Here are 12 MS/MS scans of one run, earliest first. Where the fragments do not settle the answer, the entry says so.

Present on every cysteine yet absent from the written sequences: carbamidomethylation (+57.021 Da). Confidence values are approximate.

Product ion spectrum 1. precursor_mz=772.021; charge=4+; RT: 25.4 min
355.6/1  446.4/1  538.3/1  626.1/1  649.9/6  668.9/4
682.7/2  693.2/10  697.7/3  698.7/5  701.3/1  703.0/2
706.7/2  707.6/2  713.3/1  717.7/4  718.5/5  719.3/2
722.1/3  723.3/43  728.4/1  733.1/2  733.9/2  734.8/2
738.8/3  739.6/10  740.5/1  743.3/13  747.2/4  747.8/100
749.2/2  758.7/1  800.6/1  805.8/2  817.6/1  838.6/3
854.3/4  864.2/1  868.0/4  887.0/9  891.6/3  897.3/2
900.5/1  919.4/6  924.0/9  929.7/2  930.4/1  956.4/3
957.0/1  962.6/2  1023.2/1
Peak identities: 739.6 -> y20+++; 693.2 -> y6-NH3; 668.9 -> y13-H3PO4++; 887.0 -> y25-H3PO4+++; 722.1 -> b7-H2O; 747.8 -> precursor-H3PO4++++
Proposed sequence: AEEGGES(+79.97)EGDAS(+79.97)EKDAKEGGS(+79.97)DGDHPER
P(correct): 55%

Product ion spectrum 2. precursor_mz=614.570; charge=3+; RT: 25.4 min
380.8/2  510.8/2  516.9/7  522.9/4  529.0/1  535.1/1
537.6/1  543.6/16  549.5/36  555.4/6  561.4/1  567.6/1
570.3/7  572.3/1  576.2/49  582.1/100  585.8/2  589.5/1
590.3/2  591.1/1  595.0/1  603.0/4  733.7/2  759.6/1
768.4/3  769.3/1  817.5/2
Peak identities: 733.7 -> y12++; 817.5 -> y13++; 768.4 -> y13-H3PO4++; 582.1 -> precursor-H3PO4+++
Proposed sequence: AHS(+79.97)RS(+79.97)SS(+79.97)EERGLGTK
P(correct): 25%
Alternative assignments: AHS(+79.97)RSS(+79.97)S(+79.97)EERGLGTK [15%]; AHS(+79.97)RS(+79.97)SSEERGLGT(+79.97)K [10%]; AHS(+79.97)RS(+79.97)S(+79.97)SEERGLGTK [10%]
The fragments leave the site open.

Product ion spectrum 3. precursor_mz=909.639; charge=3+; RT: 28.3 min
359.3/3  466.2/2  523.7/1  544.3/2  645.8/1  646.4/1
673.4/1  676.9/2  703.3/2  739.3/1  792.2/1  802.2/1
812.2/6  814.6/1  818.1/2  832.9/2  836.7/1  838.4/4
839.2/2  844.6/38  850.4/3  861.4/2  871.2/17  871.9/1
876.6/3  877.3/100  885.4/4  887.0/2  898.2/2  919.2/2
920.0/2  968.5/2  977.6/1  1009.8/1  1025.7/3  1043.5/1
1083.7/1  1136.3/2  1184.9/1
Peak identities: 359.3 -> y3; 466.2 -> y8++; 703.3 -> y12++; 887.0 -> y15++; 1025.7 -> y17++; 877.3 -> precursor-H3PO4+++
Proposed sequence: GRS(+79.97)T(+79.97)DDYS(+79.97)EADEDDEEEGKPSR
P(correct): 80%
Alternative assignments: GRS(+79.97)T(+79.97)DDY(+79.97)SEADEDDEEEGKPSR [10%]
The fragments leave the site open.

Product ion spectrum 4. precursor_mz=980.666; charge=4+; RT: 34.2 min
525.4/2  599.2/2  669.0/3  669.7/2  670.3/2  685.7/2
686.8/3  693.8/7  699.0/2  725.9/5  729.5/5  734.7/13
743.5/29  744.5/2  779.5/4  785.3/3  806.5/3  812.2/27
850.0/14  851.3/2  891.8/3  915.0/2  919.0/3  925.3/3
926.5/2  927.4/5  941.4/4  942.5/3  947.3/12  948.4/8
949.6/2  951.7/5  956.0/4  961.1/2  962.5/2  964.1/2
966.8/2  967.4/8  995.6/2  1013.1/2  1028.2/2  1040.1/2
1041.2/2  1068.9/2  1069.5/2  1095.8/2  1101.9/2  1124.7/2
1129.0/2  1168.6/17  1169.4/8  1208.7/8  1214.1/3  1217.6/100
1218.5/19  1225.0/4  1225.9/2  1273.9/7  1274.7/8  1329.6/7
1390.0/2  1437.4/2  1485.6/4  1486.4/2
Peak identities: 919.0 -> y15++; 1217.6 -> y21++; 812.2 -> y21+++; 1273.9 -> y22++; 850.0 -> y22+++; 670.3 -> b7; 785.3 -> b8; 686.8 -> b13++; 1485.6 -> b14; 743.5 -> b14++; 1214.1 -> b23++; 1168.6 -> y21-H3PO4++; 1225.0 -> y22-H3PO4++; 1486.4 -> b14 M+1
Proposed sequence: GKQADVADQQTTELPAENGETENQS(+79.97)PAS(+79.97)EEEKEAK selected as M+1
P(correct): 60%
Alternative assignments: GKQADVADQQTTELPAENGET(+79.97)ENQS(+79.97)PASEEEKEAK selected as M+1 [25%]
The fragments leave the site open.

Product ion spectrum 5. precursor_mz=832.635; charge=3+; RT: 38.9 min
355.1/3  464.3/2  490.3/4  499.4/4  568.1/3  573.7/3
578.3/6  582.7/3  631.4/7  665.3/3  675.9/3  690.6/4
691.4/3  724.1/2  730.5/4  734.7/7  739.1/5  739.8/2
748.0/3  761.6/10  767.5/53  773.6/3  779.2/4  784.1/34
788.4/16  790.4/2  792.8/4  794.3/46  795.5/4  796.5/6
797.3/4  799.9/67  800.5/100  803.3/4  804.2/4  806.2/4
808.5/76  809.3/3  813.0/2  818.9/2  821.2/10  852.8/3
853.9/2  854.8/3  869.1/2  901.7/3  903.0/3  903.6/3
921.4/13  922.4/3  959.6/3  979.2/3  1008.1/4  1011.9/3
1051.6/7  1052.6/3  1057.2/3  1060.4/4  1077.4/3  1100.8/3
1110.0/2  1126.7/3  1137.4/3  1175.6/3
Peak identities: 464.3 -> y4; 578.3 -> y5; 921.4 -> y8; 1137.4 -> y10; 767.5 -> y13++; 499.4 -> b4; 1077.4 -> b8; 1110.0 -> b18++; 784.1 -> b19+++; 490.3 -> b8-H3PO4++; 573.7 -> b9-H3PO4++; 631.4 -> b10-H3PO4++; 1126.7 -> b19-H3PO4++; 788.4 -> b12++ or y7-H2O; 799.9 -> precursor-H3PO4+++; 922.4 -> y8 M+1
Proposed sequence: KRVDS(+79.97)ES(+79.97)DS(+79.97)DSEDDINSVMK
P(correct): 90%
Alternative assignments: KRVDS(+79.97)ES(+79.97)DSDS(+79.97)EDDINSVMK [5%]
The fragments leave the site open.

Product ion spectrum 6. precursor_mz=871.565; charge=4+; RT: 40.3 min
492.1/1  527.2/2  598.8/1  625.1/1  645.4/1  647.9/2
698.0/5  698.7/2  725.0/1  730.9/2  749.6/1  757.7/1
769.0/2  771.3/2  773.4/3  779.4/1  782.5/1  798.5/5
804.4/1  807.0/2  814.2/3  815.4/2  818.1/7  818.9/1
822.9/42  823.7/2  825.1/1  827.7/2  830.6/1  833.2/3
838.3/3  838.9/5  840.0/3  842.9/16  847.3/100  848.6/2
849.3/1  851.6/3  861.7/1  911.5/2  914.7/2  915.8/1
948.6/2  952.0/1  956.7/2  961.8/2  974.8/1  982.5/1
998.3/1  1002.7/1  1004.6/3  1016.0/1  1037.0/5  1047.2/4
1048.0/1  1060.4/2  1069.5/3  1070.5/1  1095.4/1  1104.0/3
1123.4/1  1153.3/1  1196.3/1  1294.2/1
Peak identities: 1104.0 -> y19-H3PO4++; 833.2 -> b14-H3PO4++; 1037.0 -> b26-H3PO4+++; 847.3 -> precursor-H3PO4++++
Proposed sequence: GRES(+79.97)DEDT(+79.97)EDAS(+79.97)ETDLAKHDEEDYVEMK
P(correct): 45%
Alternative assignments: GRES(+79.97)DEDT(+79.97)EDASET(+79.97)DLAKHDEEDYVEMK [20%]; GRES(+79.97)DEDTEDAS(+79.97)ET(+79.97)DLAKHDEEDYVEMK [10%]; GRES(+79.97)DEDT(+79.97)EDASETDLAKHDEEDY(+79.97)VEMK [5%]
The fragments leave the site open.

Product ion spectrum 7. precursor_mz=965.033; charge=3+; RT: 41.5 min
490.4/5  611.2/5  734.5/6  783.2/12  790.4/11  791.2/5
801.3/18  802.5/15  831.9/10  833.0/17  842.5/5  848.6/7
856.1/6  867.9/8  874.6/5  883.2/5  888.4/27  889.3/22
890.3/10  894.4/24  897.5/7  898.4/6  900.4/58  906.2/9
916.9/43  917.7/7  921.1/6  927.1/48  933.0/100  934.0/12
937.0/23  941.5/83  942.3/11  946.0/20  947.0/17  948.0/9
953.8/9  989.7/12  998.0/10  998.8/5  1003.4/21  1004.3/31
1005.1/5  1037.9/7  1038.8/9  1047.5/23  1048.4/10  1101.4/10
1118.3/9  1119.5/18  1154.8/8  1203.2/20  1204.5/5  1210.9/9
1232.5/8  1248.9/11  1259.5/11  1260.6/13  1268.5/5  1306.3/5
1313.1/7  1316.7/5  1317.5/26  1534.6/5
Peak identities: 490.4 -> y4; 801.3 -> y7; 1118.3 -> y10; 927.1 -> y22+++; 611.2 -> b5; 941.5 -> b7; 831.9 -> b12++; 946.0 -> b14++; 1316.7 -> b21++; 1101.4 -> y10-NH3; 842.5 -> y21-H3PO4+++; 1306.3 -> b10-H3PO4; 937.0 -> b14-H2O++; 998.0 -> b16-H3PO4++; 1037.9 -> b16-H2O++; 783.2 -> b12-H3PO4++ or y7-H2O; 888.4 -> y8 or b13++; 1003.4 -> y9 or b15++
Proposed sequence: NRKPDYS(+79.97)S(+79.97)S(+79.97)EEELDDSPDVLDSR
P(correct): 50%
Alternative assignments: NRKPDY(+79.97)S(+79.97)S(+79.97)SEEELDDSPDVLDSR [15%]; NRKPDY(+79.97)S(+79.97)SS(+79.97)EEELDDSPDVLDSR [10%]; NRKPDY(+79.97)SS(+79.97)S(+79.97)EEELDDSPDVLDSR [10%]
The fragments leave the site open.

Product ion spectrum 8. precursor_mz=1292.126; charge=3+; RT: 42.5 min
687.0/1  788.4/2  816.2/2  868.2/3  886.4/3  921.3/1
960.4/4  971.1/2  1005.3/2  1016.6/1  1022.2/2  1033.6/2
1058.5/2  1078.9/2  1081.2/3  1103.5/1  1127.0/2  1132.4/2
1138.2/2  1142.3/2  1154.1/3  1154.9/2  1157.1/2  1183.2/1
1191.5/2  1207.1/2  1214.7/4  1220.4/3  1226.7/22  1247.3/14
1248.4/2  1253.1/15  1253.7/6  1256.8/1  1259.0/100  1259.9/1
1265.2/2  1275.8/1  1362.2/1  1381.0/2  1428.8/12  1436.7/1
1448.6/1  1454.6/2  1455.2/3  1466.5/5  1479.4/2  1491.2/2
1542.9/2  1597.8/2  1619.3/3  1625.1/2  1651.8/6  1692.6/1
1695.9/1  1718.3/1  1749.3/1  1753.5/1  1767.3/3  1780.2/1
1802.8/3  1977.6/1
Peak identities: 886.4 -> y8; 1191.5 -> y21++; 1428.8 -> y25++; 1542.9 -> y27++; 1154.1 -> y30+++; 788.4 -> b7; 1132.4 -> b10; 868.2 -> y8-H2O; 1466.5 -> y14-H3PO4; 1142.3 -> y21-H3PO4++; 1207.1 -> y22-H3PO4++; 1259.0 -> precursor-H3PO4+++
Proposed sequence: GNLKDFINDDDDEEEGEEDEGS(+79.97)DS(+79.97)GDSEDDVGHK selected as M+2
P(correct): 70%
Alternative assignments: GNLKDFINDDDDEEEGEEDEGS(+79.97)DSGDS(+79.97)EDDVGHK selected as M+2 [15%]; GNLKDFINDDDDEEEGEEDEGSDS(+79.97)GDS(+79.97)EDDVGHK selected as M+2 [5%]
The fragments leave the site open.

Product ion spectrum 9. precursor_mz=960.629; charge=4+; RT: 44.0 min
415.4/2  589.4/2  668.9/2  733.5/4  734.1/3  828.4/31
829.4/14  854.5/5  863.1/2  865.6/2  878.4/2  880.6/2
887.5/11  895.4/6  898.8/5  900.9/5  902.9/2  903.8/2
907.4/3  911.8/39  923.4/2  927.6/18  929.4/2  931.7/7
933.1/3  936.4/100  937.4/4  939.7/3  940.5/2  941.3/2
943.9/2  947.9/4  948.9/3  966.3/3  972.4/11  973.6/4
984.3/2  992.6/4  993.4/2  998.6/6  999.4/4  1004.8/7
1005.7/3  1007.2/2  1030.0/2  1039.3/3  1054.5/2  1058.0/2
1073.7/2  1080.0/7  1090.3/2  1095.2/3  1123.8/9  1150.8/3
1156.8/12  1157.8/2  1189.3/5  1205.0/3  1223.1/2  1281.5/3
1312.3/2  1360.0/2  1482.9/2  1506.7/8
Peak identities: 828.4 -> y7; 927.6 -> y8; 998.6 -> y9; 733.5 -> y14++; 941.3 -> b7; 1123.8 -> b18++; 1506.7 -> b26++; 1058.0 -> y20-H3PO4++; 936.4 -> precursor-H3PO4++++; 829.4 -> y7 M+1
Proposed sequence: FQDS(+79.97)S(+79.97)SEEEDIAEEADHS(+79.97)KPSPGEAVPENEAIR
P(correct): 20%
Alternative assignments: FQDS(+79.97)SS(+79.97)EEEDIAEEADHS(+79.97)KPSPGEAVPENEAIR [15%]; FQDS(+79.97)S(+79.97)SEEEDIAEEADHSKPS(+79.97)PGEAVPENEAIR [15%]; FQDSS(+79.97)S(+79.97)EEEDIAEEADHS(+79.97)KPSPGEAVPENEAIR [15%]
The fragments leave the site open.

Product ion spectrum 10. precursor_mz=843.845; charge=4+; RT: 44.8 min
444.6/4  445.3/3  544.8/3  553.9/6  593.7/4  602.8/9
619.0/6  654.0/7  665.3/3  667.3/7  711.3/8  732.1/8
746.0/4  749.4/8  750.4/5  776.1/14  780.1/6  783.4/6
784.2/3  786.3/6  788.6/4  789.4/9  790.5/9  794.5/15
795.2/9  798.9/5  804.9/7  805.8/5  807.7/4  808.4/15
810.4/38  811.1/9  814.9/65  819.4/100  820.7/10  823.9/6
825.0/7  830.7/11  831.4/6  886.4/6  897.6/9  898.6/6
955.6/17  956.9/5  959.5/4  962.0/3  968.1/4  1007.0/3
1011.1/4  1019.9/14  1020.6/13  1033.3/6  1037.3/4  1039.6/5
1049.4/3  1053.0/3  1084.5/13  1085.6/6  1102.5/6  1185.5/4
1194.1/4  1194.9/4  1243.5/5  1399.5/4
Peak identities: 749.4 -> y7; 886.4 -> y8; 776.1 -> y14++; 955.6 -> y17++; 1019.9 -> y18++; 1084.5 -> y19++; 602.8 -> b10++; 732.1 -> b12++; 789.4 -> b13++; 1243.5 -> b21++; 553.9 -> b10-H3PO4++; 819.4 -> precursor-H3PO4++++
Proposed sequence: KKS(+79.97)GPTS(+79.97)DNEEEDDEEDGSYLHPSLFASK selected as M+1
P(correct): 50%
Alternative assignments: KKSGPT(+79.97)S(+79.97)DNEEEDDEEDGSYLHPSLFASK selected as M+1 [20%]; KKS(+79.97)GPT(+79.97)SDNEEEDDEEDGSYLHPSLFASK selected as M+1 [20%]
The fragments leave the site open.

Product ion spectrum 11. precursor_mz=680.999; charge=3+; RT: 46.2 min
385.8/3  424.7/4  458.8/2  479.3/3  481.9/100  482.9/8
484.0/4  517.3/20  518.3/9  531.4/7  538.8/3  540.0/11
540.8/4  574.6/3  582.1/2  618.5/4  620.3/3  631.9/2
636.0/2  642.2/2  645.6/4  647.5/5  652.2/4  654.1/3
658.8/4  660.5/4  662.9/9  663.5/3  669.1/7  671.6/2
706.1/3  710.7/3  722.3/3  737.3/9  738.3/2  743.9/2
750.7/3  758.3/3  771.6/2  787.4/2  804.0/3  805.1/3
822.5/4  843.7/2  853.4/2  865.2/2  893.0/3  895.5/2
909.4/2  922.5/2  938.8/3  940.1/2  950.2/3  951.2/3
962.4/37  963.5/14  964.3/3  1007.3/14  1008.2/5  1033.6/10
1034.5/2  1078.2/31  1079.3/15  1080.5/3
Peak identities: 737.3 -> y7; 962.4 -> y9; 481.9 -> y9++; 1033.6 -> y10; 517.3 -> y10++; 1007.3 -> b9; 1078.2 -> b10; 540.0 -> b10++; 738.3 -> y7 M+1; 963.5 -> y9 M+1; 1008.2 -> b9 M+1; 1034.5 -> y10 M+1; 1079.3 -> b10 M+1
Proposed sequence: GKEGDCNFVAPQGFSSVIK selected as M+1
P(correct): 80%
Alternative assignments: GKEGDCN(+0.98)FVAPQGFSSVIK [5%]
A deamidated peptide is hard to tell from a heavier isotope of the unmodified one.

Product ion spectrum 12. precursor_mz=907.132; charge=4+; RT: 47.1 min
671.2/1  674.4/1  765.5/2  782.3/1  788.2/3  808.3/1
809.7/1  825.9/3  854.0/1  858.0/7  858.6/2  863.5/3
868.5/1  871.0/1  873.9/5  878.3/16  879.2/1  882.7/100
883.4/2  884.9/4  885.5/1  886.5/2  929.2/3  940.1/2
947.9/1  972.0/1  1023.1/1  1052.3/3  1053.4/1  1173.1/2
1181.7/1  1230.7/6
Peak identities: 884.9 -> y15++; 1230.7 -> y20++; 1052.3 -> b8; 929.2 -> b14++; 788.2 -> y20-H3PO4+++; 825.9 -> y21-H3PO4+++; 882.7 -> precursor-H3PO4++++; 1053.4 -> b8 M+1
Proposed sequence: RMYLEDDELS(+79.97)NS(+79.97)NEAEVEEAEEREHLLSK selected as M+1
P(correct): 45%
Alternative assignments: RMYLEDDELS(+79.97)NSNEAEVEEAEEREHLLS(+79.97)K selected as M+1 [20%]; RMYLEDDELSNS(+79.97)NEAEVEEAEEREHLLS(+79.97)K selected as M+1 [15%]
The fragments leave the site open.

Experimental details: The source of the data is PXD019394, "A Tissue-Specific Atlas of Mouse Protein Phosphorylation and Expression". The sample under study is from Mus musculus. Conditions of this sample: run type: fraction series; material: testis; extract: phosphopeptides, SCX-IMAC enrichment; fraction: 12. Digestion protease: trypsin. Note that the data were acquired on LTQ Orbitrap with CID fragmentation. The fragment scans are low resolution (about ±0.5 m/z).